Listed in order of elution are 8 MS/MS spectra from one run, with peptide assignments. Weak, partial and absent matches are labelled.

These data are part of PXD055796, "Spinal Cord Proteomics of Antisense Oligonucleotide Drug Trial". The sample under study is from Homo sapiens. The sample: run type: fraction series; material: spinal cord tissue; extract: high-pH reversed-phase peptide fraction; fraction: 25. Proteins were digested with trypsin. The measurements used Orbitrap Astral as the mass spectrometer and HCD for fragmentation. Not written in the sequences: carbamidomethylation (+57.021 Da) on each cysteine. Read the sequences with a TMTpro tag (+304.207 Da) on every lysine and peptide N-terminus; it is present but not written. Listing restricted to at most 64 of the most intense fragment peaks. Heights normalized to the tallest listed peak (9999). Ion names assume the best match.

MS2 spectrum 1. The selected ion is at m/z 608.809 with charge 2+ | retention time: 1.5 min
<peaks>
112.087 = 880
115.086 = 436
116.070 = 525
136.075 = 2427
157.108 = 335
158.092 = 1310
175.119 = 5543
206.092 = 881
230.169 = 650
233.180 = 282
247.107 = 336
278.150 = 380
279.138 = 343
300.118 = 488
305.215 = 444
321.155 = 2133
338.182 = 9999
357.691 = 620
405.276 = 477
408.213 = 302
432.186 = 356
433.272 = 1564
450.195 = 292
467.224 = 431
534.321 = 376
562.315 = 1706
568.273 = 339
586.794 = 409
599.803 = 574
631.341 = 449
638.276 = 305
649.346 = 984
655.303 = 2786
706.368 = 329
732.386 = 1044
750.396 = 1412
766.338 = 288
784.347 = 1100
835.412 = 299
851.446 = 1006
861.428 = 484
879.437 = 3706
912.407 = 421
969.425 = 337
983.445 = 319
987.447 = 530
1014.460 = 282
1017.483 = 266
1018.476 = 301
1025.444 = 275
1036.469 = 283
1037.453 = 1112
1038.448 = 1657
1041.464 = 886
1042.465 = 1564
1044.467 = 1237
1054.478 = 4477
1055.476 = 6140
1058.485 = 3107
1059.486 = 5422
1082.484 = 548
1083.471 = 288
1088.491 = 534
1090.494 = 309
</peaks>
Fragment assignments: 175.12 y1, 338.18 y2, 467.22 y3, 568.27 y4, 655.30 y5, 784.35 y6, 433.27 b1, 562.32 b2, 649.35 b3, 750.40 b4, 879.44 b5, 157.11 y1-18, 158.09 y1-17, 321.16 y2-17, 450.20 y3-17, 638.28 y5-17, 766.34 y6-18, 631.34 b3-18, 732.39 b4-18, 861.43 b5-18, 405.28 a1, 534.32 a2, 851.45 a5, 599.80 prec-18^2+, 112.09 Imm-R-17, 136.08 Imm-Y, 305.22 tag ion
Proposed sequence: QESTEYR
Estimated probability: 99%
Elemental formula: C45[13C]7H82N12[15N]2O19
Monoisotopic mass: 1215.6056 Da
Species: Homo sapiens
Order not fixed by the main ion series: none

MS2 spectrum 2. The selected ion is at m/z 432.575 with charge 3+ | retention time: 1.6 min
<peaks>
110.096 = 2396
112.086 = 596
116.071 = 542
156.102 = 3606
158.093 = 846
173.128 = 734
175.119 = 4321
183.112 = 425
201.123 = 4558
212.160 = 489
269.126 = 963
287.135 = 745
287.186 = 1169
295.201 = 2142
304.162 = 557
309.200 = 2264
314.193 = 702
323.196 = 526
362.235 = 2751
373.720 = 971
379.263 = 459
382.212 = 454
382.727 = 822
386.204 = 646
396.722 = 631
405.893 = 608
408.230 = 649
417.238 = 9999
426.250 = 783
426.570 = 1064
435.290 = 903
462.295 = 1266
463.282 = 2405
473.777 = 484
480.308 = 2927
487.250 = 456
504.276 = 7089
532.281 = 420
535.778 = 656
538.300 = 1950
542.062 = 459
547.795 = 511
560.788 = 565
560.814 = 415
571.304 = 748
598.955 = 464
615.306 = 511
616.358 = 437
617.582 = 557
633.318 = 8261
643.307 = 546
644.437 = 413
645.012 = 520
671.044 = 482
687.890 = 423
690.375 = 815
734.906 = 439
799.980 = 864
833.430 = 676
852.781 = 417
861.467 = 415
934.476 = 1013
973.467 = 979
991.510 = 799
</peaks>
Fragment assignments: 175.12 y1, 504.28 y4, 633.32 y5, 833.43 y7, 934.48 y8, 362.24 b1, 463.28 b2, 158.09 y1-17, 487.25 y4-17, 615.31 y5-18, 435.29 a2, 426.57 prec-18^3+, 112.09 Imm-R-17
Proposed sequence: GTLSEDTIR
Estimated probability: 50%
Other possibilities: GTISEDTIR (prob. 50%)
The sequence fits with Ile and with Leu.

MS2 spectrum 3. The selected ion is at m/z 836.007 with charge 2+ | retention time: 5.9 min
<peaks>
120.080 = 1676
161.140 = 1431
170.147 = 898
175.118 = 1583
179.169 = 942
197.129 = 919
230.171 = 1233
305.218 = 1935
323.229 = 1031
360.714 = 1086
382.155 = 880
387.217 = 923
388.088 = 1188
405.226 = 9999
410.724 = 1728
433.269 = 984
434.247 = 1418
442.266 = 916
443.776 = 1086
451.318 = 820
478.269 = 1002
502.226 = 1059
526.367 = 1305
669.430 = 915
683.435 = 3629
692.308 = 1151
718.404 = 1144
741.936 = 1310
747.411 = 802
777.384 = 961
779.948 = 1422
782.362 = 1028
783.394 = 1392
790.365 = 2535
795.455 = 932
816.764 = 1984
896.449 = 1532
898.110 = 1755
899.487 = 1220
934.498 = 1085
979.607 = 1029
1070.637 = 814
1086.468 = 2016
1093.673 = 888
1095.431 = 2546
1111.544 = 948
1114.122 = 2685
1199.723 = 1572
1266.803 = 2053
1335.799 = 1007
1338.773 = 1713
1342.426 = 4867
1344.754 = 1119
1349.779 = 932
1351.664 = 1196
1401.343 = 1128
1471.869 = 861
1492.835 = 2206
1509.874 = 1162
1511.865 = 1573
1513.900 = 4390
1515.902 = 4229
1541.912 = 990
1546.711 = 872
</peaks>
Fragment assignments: 175.12 y1, 405.23 y3, 934.50 y8, 683.44 b7^2+, 387.22 y3-18
Proposed sequence: KTTVLDVMR
Estimated probability: 95%
Elemental formula: C61[13C]14H133N15[15N]4O20S
Monoisotopic mass: 1670.0046 Da
Order not fixed by the main ion series: T2-D6

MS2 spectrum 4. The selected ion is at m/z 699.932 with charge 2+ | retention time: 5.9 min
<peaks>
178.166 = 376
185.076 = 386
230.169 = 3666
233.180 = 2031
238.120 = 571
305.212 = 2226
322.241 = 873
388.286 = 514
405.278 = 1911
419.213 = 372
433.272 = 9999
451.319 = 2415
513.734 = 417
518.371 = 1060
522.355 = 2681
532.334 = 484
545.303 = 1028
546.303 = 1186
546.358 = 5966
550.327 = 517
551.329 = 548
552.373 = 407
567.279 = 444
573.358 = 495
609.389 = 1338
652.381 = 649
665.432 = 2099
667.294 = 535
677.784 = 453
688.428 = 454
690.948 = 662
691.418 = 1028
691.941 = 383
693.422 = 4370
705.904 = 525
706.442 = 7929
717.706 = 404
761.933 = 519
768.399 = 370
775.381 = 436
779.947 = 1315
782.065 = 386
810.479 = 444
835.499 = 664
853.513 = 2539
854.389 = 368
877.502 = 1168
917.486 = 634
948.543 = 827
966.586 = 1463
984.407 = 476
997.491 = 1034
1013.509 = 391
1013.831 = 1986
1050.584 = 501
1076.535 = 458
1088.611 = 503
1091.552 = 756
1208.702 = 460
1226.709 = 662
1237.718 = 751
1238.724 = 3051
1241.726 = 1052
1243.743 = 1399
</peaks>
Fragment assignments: 451.32 y1, 522.36 y2, 609.39 y3, 706.44 y4, 853.51 y5, 966.59 y6, 433.27 b1, 546.36 b2, 693.42 b3, 877.50 b5, 948.54 b6, 688.43 y4-18, 835.50 y5-18, 405.28 a1, 665.43 a3, 691.42 prec-17^2+, 305.21 tag ion
Proposed sequence: QIFPSAK
Estimated probability: 99%
Elemental formula: C53[13C]14H109N11[15N]4O16
Monoisotopic mass: 1397.8528 Da
Species: Homo sapiens
Order not fixed by the main ion series: none

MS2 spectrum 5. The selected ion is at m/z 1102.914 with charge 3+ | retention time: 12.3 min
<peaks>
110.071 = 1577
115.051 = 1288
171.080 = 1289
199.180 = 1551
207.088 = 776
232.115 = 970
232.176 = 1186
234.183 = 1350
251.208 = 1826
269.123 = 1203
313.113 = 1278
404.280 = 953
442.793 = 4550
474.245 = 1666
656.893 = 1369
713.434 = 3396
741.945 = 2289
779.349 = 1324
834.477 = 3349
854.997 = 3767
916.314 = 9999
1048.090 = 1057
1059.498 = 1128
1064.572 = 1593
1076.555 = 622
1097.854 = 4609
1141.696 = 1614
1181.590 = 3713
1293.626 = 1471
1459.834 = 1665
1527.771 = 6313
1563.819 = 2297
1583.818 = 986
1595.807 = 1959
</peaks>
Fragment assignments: 834.48 y4, 1064.57 y6, 1293.63 y8, 442.79 b2^2+, 656.89 b5^2+, 713.43 b6^2+, 741.95 b7^2+
Proposed sequence: FKLEWLGNCSGLNDETYGYK
Estimated probability: 90%
Elemental formula: C132[13C]21H231N29[15N]6O43S
Monoisotopic mass: 3305.7212 Da
Species: Homo sapiens
Order not fixed by the main ion series: F1-K2, L3-W5, N8-L12, N13-D14, E15-T16, Y17-K20

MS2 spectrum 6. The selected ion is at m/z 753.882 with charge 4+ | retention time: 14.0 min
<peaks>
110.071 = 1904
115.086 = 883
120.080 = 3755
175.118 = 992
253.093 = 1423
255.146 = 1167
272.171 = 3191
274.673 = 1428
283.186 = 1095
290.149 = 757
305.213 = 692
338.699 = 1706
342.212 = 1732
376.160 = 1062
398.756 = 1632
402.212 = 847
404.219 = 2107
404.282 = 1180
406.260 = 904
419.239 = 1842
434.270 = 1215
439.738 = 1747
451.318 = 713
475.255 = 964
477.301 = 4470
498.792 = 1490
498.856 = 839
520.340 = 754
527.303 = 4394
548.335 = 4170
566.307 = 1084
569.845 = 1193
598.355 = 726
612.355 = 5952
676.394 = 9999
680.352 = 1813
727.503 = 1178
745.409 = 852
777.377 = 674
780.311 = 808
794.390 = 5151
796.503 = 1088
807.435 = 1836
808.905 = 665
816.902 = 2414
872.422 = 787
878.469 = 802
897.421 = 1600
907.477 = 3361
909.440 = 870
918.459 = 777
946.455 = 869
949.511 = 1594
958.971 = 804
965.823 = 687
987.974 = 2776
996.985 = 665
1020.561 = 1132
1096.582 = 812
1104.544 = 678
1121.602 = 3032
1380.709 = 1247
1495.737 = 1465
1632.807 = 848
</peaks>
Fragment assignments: 175.12 y1, 272.17 y2, 419.24 y3, 566.31 y4, 680.35 y5, 794.39 y6, 907.48 y7, 1020.56 y8, 1121.60 y9, 1495.74 y12, 909.44 y15^2+, 958.97 y16^2+, 406.26 b1, 477.30 b2, 548.34 b3, 676.39 b4, 807.44 b5, 878.47 b6, 949.51 b7, 1096.58 b8, 1380.71 b11, 1632.81 b13, 816.90 b13^2+, 946.46 b15^2+, 996.99 b16^2+, 255.15 y2-17, 402.21 y3-17, 872.42 y14-17^2+, 987.97 b16-18^2+, 520.34 a3, 253.09 int HD, 290.15 int AAF, 376.16 int NNF, 110.07 Imm-H, 120.08 Imm-F, 305.21 tag ion
Proposed sequence: TAAQMAAFVGQHDCVTIINNFFPR
Estimated probability: 99%
Elemental formula: C128[13C]7H207N35[15N]2O37S2
Monoisotopic mass: 3011.5071 Da
Species: Homo sapiens
Order not fixed by the main ion series: G10-Q11, C14-V15

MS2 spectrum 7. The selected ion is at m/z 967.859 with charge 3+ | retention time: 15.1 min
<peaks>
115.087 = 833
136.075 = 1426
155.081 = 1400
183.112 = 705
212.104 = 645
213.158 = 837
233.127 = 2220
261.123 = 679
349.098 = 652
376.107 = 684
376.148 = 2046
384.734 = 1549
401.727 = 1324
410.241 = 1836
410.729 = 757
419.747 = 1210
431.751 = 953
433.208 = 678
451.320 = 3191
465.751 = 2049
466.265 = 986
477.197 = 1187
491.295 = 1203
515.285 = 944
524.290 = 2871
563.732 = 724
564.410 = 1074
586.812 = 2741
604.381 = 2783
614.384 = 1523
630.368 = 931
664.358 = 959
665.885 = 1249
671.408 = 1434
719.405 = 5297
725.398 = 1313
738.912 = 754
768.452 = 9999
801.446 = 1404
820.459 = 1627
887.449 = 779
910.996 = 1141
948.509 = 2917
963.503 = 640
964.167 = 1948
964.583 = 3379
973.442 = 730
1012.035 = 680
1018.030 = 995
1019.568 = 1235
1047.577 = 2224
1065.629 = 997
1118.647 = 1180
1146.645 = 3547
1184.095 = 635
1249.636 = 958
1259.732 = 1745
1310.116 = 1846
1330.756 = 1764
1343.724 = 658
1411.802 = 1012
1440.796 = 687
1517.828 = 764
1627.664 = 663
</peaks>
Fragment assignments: 451.32 y1, 614.38 y2, 671.41 y3, 768.45 y4, 384.73 y4^2+, 964.58 y6, 1065.63 y7, 1343.72 y9, 1440.80 y10, 491.30 b1, 604.38 b2, 719.41 b3, 820.46 b4, 948.51 b5, 1047.58 b6, 1146.65 b7, 1259.73 b8, 1330.76 b9, 155.08 int PG, 213.16 int VL, 233.13 int PY-28, 261.12 int PY, 376.15 int PYD, 477.20 int PYDT, 136.08 Imm-Y
Proposed sequence: WLDTQVVLAMPYDTPVPGYK
Estimated probability: 99%
Elemental formula: C124[13C]14H211N25[15N]4O36S
Monoisotopic mass: 2900.5643 Da
Species: Homo sapiens
Order not fixed by the main ion series: Y12-D13, P15-V16

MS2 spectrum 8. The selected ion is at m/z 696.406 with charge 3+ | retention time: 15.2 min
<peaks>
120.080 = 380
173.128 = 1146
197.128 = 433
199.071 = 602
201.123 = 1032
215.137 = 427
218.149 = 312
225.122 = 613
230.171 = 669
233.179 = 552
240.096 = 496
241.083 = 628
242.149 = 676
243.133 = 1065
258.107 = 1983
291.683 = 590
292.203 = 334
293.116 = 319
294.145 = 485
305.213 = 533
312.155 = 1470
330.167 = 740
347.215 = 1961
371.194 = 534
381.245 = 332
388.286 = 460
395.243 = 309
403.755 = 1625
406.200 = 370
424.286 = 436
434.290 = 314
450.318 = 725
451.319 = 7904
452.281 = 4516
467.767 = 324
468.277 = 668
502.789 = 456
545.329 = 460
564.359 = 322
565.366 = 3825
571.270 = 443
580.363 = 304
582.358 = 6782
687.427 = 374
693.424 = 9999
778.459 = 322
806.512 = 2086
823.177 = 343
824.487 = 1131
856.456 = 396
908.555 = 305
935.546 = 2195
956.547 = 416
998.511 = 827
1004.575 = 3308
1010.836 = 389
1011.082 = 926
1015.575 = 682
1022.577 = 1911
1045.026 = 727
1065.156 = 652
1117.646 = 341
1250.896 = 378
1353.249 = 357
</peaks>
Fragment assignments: 451.32 y1, 582.36 y2, 291.68 y2^2+, 824.49 y4, 452.28 b1, 565.37 b2, 693.42 b3, 806.51 b4, 935.55 b5, 1022.58 b6, 434.29 y1-17, 467.77 y5-18^2+, 1004.58 b6-18, 1117.65 b7-18, 424.29 a1, 173.13 int SL-28, 201.12 int SL, 215.14 int LE-28, 225.12 int LE-18, 240.10 int QE-18, 242.15 int LQ, 243.13 int LE, 258.11 int QE, 312.16 int LES-18, 330.17 int LES, 371.19 int QLE, 120.08 Imm-F, 305.21 tag ion
Proposed sequence: FLQLESLQELMK
Estimated probability: 99%
Elemental formula: C83[13C]14H161N17[15N]4O26S
Monoisotopic mass: 2086.1993 Da
Species: Homo sapiens
Order not fixed by the main ion series: L7-Q8, E9-L10